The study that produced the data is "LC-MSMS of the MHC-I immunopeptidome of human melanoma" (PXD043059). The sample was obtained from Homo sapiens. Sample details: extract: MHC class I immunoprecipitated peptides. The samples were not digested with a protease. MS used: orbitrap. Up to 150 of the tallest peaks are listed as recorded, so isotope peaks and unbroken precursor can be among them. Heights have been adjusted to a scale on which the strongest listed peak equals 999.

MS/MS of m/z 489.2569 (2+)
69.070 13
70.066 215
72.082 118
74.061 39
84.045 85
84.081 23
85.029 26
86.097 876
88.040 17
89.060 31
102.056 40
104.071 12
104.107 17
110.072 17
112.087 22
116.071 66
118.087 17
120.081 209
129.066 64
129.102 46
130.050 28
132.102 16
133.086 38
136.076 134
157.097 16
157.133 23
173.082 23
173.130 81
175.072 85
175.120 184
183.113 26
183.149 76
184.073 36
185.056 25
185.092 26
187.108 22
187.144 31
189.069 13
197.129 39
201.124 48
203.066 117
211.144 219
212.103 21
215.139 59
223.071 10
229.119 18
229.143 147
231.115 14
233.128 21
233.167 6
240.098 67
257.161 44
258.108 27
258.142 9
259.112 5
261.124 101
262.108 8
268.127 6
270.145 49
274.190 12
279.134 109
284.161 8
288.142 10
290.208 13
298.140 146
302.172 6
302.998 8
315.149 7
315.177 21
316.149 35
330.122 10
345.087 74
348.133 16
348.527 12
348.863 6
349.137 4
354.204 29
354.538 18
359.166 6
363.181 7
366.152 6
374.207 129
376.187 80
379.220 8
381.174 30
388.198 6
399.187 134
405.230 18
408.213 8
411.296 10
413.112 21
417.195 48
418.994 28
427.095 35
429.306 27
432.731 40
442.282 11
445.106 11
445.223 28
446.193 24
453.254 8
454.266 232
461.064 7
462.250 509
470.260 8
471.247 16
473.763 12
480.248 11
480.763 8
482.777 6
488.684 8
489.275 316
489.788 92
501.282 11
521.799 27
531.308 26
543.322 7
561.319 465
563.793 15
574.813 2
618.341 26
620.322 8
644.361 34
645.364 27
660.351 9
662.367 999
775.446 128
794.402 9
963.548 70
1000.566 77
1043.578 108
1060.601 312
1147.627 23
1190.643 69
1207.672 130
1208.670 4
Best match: DSITVGMVR - very high
Modifications: none
Theoretical neutral mass: 976.5012 Da
Precursor error: -2.0 ppm
Share of listed intensity explained: 51%
Organism: Homo sapiens
Measured neutral mass: 976.499 Da
Fragment ions:
72.082 imm. V
74.061 imm. T
86.097 imm. L/I
88.040 a1
112.087 imm. R-NH3
129.102 int VG-CO
157.097 int VG
173.130 int SI-CO
175.072 a2
175.120 y1
183.113 int SI-H2O
185.056 b2-H2O
187.144 int IT-CO
189.069 int GM
197.129 int IT-H2O
201.124 int SI
203.066 b2
215.139 int IT
231.115 int MV
257.161 y2-NH3
274.190 y2
284.161 int SIT-H2O
298.140 b3-H2O
302.172 int SIT
316.149 b3
379.220 y7-H2O++
388.198 y3-NH3
399.187 b4-H2O
405.230 y3
417.195 b4
445.223 y4-NH3
462.250 y4
480.248 precursor-H2O++
561.319 y5
644.361 y6-H2O
645.364 y6-H2O isotope
662.367 y6
775.446 y7